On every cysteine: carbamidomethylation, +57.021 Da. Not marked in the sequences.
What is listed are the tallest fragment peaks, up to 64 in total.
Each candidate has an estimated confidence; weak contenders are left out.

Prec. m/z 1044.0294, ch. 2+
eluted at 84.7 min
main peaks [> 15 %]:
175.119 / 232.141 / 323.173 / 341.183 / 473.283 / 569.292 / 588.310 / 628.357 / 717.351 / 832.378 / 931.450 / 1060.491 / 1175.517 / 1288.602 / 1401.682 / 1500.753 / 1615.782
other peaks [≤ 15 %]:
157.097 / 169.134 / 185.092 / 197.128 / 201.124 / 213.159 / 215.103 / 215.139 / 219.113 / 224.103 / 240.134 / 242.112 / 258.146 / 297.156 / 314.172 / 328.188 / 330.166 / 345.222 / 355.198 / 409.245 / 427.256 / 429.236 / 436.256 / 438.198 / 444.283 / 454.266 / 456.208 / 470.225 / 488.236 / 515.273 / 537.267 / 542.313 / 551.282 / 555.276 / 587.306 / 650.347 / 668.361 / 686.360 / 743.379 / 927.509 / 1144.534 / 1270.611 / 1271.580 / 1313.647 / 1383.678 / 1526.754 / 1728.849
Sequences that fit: {"VGSTIDIIIDEVDEDGAIGR": "strong, 95%", "VGTSIDIIIDEVDEDGAIGR": "very weak, 5%"}
Mods: none
Calculated mass: 2086.0430 Da
Precursor error: +0.6 ppm
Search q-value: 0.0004
Observed mass: 2086.044 Da
Residues the ladder does not order: V1-G2, S3-I7, G16-A17
Assigned peaks, assuming the first:
m/z 473.283: y5
m/z 1288.602: y12
m/z 1401.682: y13
m/z 1175.517: y11
m/z 1060.491: y10
m/z 717.351: y7
m/z 175.119: y1
m/z 832.378: y8
m/z 232.141: y2
m/z 931.450: y9
m/z 588.310: y6
m/z 668.361: b7-H2O
m/z 330.166: int TID
m/z 215.103: int VD
m/z 215.139: int TI
m/z 157.097: b2
m/z 345.222: y3
m/z 1383.678: y13-H2O
m/z 197.128: int TI-H2O
m/z 1271.580: y12-NH3
m/z 555.276: b6-H2O

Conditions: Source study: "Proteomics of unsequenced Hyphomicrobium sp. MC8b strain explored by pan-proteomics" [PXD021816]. This sample is of Hyphomicrobium sp. MC8b origin. Cell pellets lysed in LDS buffer with bead beating; short SDS-PAGE, single gel band in-gel trypsin digestion; nanoLC C18 90-min gradient on Q Exactive HF, Top20 data-dependent HCD, label-free quantification. Sample details: strain: MC8b; material: cells; medium: mineral minimal medium; time: exponential phase; genome: PRJEB40967. Protein cleavage by trypsin. Instrument = Q Exactive HF.